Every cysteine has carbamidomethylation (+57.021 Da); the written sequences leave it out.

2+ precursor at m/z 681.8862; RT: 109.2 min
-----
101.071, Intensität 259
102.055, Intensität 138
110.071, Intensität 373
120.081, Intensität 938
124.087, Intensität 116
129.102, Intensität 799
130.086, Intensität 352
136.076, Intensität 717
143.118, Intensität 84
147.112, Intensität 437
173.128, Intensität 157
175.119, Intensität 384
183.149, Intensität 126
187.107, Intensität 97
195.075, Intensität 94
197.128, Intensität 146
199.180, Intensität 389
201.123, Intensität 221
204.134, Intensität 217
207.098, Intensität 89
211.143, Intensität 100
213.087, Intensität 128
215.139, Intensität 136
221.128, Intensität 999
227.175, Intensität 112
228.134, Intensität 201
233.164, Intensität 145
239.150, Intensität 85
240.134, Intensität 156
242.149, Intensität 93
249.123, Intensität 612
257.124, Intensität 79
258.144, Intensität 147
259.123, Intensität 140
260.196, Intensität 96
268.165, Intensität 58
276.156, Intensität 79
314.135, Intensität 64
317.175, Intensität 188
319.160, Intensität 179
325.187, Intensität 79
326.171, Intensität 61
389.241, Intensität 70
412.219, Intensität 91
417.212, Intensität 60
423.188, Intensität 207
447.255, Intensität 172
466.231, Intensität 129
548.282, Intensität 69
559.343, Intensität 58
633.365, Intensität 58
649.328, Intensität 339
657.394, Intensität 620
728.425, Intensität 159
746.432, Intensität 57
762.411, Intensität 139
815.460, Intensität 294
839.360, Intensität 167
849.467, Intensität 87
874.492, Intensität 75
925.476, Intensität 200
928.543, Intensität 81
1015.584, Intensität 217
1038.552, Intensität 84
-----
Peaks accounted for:
- F immonium, 120.08
- y1-H2O, 129.10
- y1-NH3, 130.09
- y1, 147.11
- a2, 221.13
- internal-LGG, 228.13
- b2, 249.12
- internal-PLG, 268.17
- internal-PLGG, 325.19
- internal-PLGGS, 412.22
- b4-H2O, 417.21
- y5, 447.26
- y7, 657.39
- y8, 728.43
- y9, 815.46
- y10, 928.54
- y11, 1015.58
Rank 1: TFVSLSAPLGGSVK (prob. 99%)
Precursor mass error: +1.7 ppm
Share of listed intensity explained: 46%
Bond coverage: 8 of 13
Order not fixed by the main ion series: T1-F2, P8-L9, G10-V13
Looks chimeric with: NPDLYIPVYDR (2+), giving y1 175.12, y5 649.33, y6 762.41, y7 925.48, y8 1038.55

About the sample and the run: The material is from Schistosoma mansoni. The sample: material: male head; time: adult, 45 days after mouse infection; sex: male. Proteolytic enzyme: trypsin.